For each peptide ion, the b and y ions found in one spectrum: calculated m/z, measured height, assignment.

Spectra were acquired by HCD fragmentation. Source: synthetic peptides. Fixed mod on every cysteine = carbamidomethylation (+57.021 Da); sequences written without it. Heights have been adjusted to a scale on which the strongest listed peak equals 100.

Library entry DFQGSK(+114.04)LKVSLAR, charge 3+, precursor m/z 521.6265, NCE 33
| 175.119 | 11.0 | y1,
| 246.156 | 3.0 | y2,
| 263.103 | 15.0 | b2,
| 337.221 | 3.0 | y6++,
| 359.240 | 5.0 | y3,
| 391.161 | 3.0 | b3,
| 446.272 | 22.0 | y4,
| 514.832 | 10.0 | y8++,
| 545.341 | 24.0 | y5,
| 558.348 | 21.0 | y9++,
| 586.859 | 100.0 | y10++,
| 650.888 | 32.0 | y11++,
| 673.436 | 22.0 | y6,
| 786.520 | 13.0 | y7

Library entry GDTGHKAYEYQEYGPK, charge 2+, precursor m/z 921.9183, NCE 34
| 147.113 | 28.0 | y1,
| 244.166 | 70.0 | y2,
| 301.187 | 97.0 | y3,
| 464.250 | 85.0 | y4,
| 468.184 | 61.0 | b5,
| 593.293 | 31.0 | y5,
| 596.279 | 47.0 | b6,
| 667.316 | 29.0 | b7,
| 721.352 | 19.0 | y6,
| 756.859 | 12.0 | y12++,
| 785.370 | 9.0 | y13++,
| 830.379 | 15.0 | b8,
| 835.894 | 20.0 | y14++,
| 884.415 | 37.0 | y7,
| 959.422 | 20.0 | b9,
| 1013.457 | 19.0 | y8,
| 1122.485 | 12.0 | b10,
| 1176.521 | 53.0 | y9,
| 1247.558 | 100.0 | y10,
| 1375.653 | 43.0 | y11,
| 1379.586 | 9.0 | b12

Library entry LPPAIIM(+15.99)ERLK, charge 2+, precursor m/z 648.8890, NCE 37
| 147.113 | 20.4 | y1,
| 211.144 | 36.7 | b2,
| 260.197 | 4.1 | y2,
| 308.197 | 4.1 | b3,
| 379.234 | 24.5 | b4,
| 416.298 | 10.2 | y3,
| 459.776 | 4.1 | y7++,
| 492.318 | 6.1 | b5,
| 543.821 | 55.1 | y9++,
| 545.341 | 6.1 | y4,
| 592.347 | 89.8 | y10++,
| 692.376 | 14.3 | y5,
| 805.460 | 30.6 | y6,
| 918.544 | 22.4 | y7,
| 989.581 | 24.5 | y8,
| 1086.634 | 100.0 | y9

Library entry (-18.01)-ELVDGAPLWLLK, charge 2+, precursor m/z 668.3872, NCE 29
| 147.113 | 19.0 | y1,
| 225.123 | 4.0 | b2,
| 260.197 | 15.0 | y2,
| 324.192 | 22.0 | b3,
| 373.281 | 13.0 | y3,
| 385.252 | 10.0 | y6++,
| 439.219 | 7.0 | b4,
| 496.240 | 33.0 | b5,
| 556.329 | 3.0 | y10++,
| 559.360 | 11.0 | y4,
| 567.277 | 10.0 | b6,
| 664.330 | 1.0 | b7,
| 672.444 | 3.0 | y5,
| 769.497 | 100.0 | y6,
| 777.414 | 1.0 | b8,
| 840.534 | 8.0 | y7,
| 897.556 | 25.0 | y8,
| 1012.583 | 47.0 | y9,
| 1111.651 | 2.0 | y10

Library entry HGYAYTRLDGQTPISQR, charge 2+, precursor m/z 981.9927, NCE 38
| 175.119 | 40.0 | y1,
| 195.088 | 45.7 | b2,
| 303.178 | 5.7 | y2,
| 358.151 | 28.6 | b3,
| 390.210 | 8.6 | y3,
| 429.188 | 20.0 | b4,
| 592.251 | 11.4 | b5,
| 600.346 | 22.9 | y5,
| 631.799 | 2.9 | b11++,
| 682.323 | 8.6 | b12++,
| 701.394 | 5.7 | y6,
| 730.849 | 2.9 | b13++,
| 849.400 | 8.6 | b7,
| 886.474 | 100.0 | y8,
| 913.463 | 8.6 | y16++,
| 1001.501 | 11.4 | y9,
| 1077.511 | 65.7 | b9,
| 1114.585 | 14.3 | y10,
| 1262.591 | 2.9 | b11,
| 1363.639 | 2.9 | b12

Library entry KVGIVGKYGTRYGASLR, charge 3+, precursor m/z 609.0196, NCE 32
| 175.119 | 9.0 | y1,
| 228.171 | 4.0 | b2,
| 285.192 | 2.0 | b3,
| 398.276 | 2.0 | b4,
| 490.767 | 2.0 | y9++,
| 497.345 | 1.0 | b5,
| 572.299 | 6.0 | y10++,
| 636.346 | 3.0 | y11++,
| 664.857 | 31.0 | y12++,
| 666.357 | 2.0 | y6,
| 714.391 | 43.0 | y13++,
| 769.428 | 2.0 | b15++,
| 770.933 | 7.0 | y14++,
| 799.444 | 100.0 | y15++,
| 848.978 | 43.0 | y16++

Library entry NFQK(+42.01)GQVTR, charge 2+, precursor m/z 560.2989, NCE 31
| 175.119 | 10.0 | y1,
| 262.119 | 15.0 | b2,
| 276.167 | 17.0 | y2,
| 365.714 | 4.0 | y6++,
| 375.235 | 14.0 | y3,
| 390.177 | 16.0 | b3,
| 429.743 | 8.0 | y7++,
| 503.294 | 16.0 | y4,
| 560.315 | 100.0 | y5,
| 730.421 | 86.0 | y6,
| 858.479 | 81.0 | y7,
| 1005.548 | 1.0 | y8

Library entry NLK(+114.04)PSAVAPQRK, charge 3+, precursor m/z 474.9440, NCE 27
| 147.113 | 2.0 | y1,
| 228.134 | 10.0 | b2,
| 264.666 | 28.0 | y4++,
| 300.185 | 17.0 | y5++,
| 349.719 | 4.0 | y6++,
| 363.201 | 3.0 | b6++,
| 385.238 | 3.0 | y7++,
| 412.735 | 4.0 | b7++,
| 428.754 | 4.0 | y8++,
| 431.272 | 4.0 | y3,
| 448.253 | 1.0 | b8++,
| 470.272 | 27.0 | b3,
| 477.280 | 100.0 | y9++,
| 528.325 | 88.0 | y4,
| 598.349 | 74.0 | y10++,
| 599.362 | 52.0 | y5,
| 654.891 | 8.0 | y11++,
| 698.431 | 10.0 | y6,
| 725.394 | 18.0 | b6,
| 769.468 | 5.0 | y7,
| 824.462 | 9.0 | b7,
| 856.500 | 7.0 | y8,
| 895.500 | 2.0 | b8,
| 953.553 | 8.0 | y9

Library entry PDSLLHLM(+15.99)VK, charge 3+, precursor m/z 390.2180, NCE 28
| 147.113 | 71.0 | y1,
| 213.087 | 29.0 | b2,
| 246.181 | 32.0 | y2,
| 300.119 | 44.0 | b3,
| 322.183 | 63.0 | y5++,
| 332.177 | 42.0 | b6++,
| 378.725 | 35.0 | y6++,
| 388.719 | 29.0 | b7++,
| 393.217 | 43.0 | y3,
| 413.203 | 42.0 | b4,
| 435.267 | 18.0 | y7++,
| 462.236 | 23.0 | b8++,
| 478.784 | 33.0 | y8++,
| 506.301 | 88.0 | y4,
| 526.287 | 14.0 | b5,
| 536.297 | 64.0 | y9++,
| 643.360 | 100.0 | y5,
| 663.346 | 17.0 | b6,
| 756.444 | 42.0 | y6,
| 869.528 | 4.0 | y7

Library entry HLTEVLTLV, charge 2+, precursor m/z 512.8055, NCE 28
| 118.086 | 25.5 | y1,
| 231.170 | 61.8 | y2,
| 251.150 | 18.2 | b2,
| 332.218 | 5.5 | y3,
| 347.200 | 9.1 | b6++,
| 352.198 | 5.5 | b3,
| 397.724 | 32.7 | b7++,
| 481.241 | 21.8 | b4,
| 580.309 | 81.8 | b5,
| 693.393 | 78.2 | b6,
| 794.441 | 100.0 | b7,
| 907.525 | 20.0 | b8

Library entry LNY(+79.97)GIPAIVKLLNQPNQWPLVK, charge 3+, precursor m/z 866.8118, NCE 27
| 147.113 | 3.0 | y1,
| 228.134 | 5.0 | b2,
| 456.318 | 9.0 | y4,
| 471.164 | 8.0 | b3,
| 528.185 | 18.0 | b4,
| 631.849 | 3.0 | b11++,
| 641.269 | 31.0 | b5,
| 642.397 | 2.0 | y5,
| 789.462 | 3.0 | y13++,
| 838.996 | 5.0 | y14++,
| 922.443 | 4.0 | b8,
| 979.019 | 4.0 | b17++,
| 979.583 | 100.0 | y17++,
| 981.552 | 19.0 | y8,
| 1021.512 | 5.0 | b9,
| 1036.125 | 3.0 | y18++,
| 1064.636 | 10.0 | y19++,
| 1109.610 | 3.0 | y9,
| 1186.151 | 7.0 | y20++,
| 1223.653 | 5.0 | y10,
| 1336.737 | 3.0 | y11

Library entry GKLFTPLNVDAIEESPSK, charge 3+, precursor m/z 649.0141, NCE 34
| 147.113 | 15.0 | y1,
| 186.124 | 32.0 | b2,
| 234.145 | 16.0 | y2,
| 299.208 | 7.0 | b3,
| 322.692 | 9.0 | b6++,
| 331.198 | 97.0 | y3,
| 379.234 | 4.0 | b7++,
| 395.203 | 5.0 | y7++,
| 418.230 | 62.0 | y4,
| 436.255 | 6.0 | b8++,
| 446.276 | 17.0 | b4,
| 485.790 | 2.0 | b9++,
| 543.303 | 2.0 | b10++,
| 547.272 | 24.0 | y5,
| 547.324 | 20.0 | b5,
| 578.822 | 1.0 | b11++,
| 644.377 | 6.0 | b6,
| 676.315 | 100.0 | y6,
| 699.859 | 3.0 | y13++,
| 750.383 | 2.0 | y14++,
| 757.461 | 17.0 | b7,
| 789.399 | 50.0 | y7,
| 860.436 | 39.0 | y8,
| 871.504 | 28.0 | b8,
| 970.572 | 4.0 | b9,
| 975.463 | 58.0 | y9,
| 1074.531 | 9.0 | y10,
| 1085.599 | 7.0 | b10,
| 1156.636 | 13.0 | b11,
| 1188.574 | 7.0 | y11,
| 1301.658 | 1.0 | y12

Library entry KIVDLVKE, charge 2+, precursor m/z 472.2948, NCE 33
| 148.060 | 21.9 | y1,
| 242.186 | 9.4 | b2,
| 276.155 | 100.0 | y2,
| 341.255 | 12.5 | b3,
| 375.224 | 15.6 | y3,
| 456.282 | 15.6 | b4,
| 488.308 | 12.5 | y4,
| 569.366 | 21.9 | b5,
| 603.335 | 15.6 | y5,
| 668.434 | 21.9 | b6,
| 702.403 | 46.9 | y6,
| 815.487 | 21.9 | y7